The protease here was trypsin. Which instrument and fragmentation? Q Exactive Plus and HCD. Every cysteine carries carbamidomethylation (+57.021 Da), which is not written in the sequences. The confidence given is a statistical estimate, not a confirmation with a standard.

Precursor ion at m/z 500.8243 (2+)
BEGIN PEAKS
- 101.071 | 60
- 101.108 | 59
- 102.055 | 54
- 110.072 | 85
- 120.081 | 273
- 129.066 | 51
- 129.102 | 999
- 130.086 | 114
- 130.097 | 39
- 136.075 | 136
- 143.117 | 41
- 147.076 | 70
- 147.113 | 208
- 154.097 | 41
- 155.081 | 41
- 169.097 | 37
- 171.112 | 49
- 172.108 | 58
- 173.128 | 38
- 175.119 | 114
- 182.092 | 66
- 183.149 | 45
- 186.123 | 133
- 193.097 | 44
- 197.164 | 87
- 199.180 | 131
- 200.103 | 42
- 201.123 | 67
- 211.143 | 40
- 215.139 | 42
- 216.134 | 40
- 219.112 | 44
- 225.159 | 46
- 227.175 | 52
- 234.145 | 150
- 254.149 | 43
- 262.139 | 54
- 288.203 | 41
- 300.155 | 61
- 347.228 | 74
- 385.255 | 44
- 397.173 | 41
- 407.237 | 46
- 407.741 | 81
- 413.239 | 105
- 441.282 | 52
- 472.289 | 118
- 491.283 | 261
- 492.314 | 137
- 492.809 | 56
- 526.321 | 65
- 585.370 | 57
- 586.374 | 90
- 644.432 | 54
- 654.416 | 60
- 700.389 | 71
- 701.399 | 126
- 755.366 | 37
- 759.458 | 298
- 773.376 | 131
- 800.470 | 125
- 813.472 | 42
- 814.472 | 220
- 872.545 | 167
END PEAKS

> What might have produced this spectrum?
KIDALLLSK
Certainty: confident, 99%
Other contenders: none

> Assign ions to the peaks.
ion	m/z
a1	101.108
y1-H2O	129.102
y1-NH3	130.086
y1	147.113
y2-H2O	216.134
b2-NH3	225.159
y2	234.145
int IDA	300.155
y3	347.228
int IDAL	413.239
prec-NH3++	492.314
y6	644.432
b6	654.416
y7	759.458
y8	872.545

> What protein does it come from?
Reticulon-like protein (Mp_6g03260, A0AAF6BN29), residues 223 to 231.